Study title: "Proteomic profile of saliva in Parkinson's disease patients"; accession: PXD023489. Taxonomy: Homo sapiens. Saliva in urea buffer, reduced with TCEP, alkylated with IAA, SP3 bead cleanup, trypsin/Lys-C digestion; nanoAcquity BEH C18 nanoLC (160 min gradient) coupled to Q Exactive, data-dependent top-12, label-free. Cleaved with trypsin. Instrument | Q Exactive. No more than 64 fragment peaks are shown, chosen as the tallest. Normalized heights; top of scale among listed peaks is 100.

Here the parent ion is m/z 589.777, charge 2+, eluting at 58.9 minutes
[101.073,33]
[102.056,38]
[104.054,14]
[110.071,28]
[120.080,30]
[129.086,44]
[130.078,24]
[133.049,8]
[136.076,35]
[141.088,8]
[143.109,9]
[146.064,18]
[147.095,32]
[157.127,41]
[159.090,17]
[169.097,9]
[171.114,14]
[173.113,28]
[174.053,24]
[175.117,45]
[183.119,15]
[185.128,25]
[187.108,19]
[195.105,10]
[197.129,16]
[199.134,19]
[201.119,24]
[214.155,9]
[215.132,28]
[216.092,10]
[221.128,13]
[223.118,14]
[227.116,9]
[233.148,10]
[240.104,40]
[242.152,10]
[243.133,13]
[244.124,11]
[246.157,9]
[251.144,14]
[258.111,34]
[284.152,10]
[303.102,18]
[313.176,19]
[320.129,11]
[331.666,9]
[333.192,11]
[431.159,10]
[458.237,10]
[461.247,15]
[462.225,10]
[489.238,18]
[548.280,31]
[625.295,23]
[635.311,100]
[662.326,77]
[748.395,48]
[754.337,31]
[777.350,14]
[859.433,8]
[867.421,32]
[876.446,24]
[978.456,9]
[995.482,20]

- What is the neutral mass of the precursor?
  Using (m/z − 1.00728) × 2, the mass is 1177.539 Da.

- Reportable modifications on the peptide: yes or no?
  Yep: acetylation on the N-terminus.

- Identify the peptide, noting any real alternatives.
  [+42.0106]-MEQLSSANTR (prob. 99%)

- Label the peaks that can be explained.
  635.311 (y6+), 748.395 (y7+), 175.117 (y1+), 102.056 (Imm-E), 548.280 (y5+), 876.446 (y8+), 303.102 (b2+), 146.064 (a1+), 461.247 (y4+), 104.054 (Imm-M), 431.159 (b3+), 859.433 (y8-NH3+)

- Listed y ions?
  y1, y4, y5, y6, y7 and y8.

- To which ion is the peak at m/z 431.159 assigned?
  Peak at m/z 431.159, assigned b3+: the first 3 residues (MEQ), charge 1+.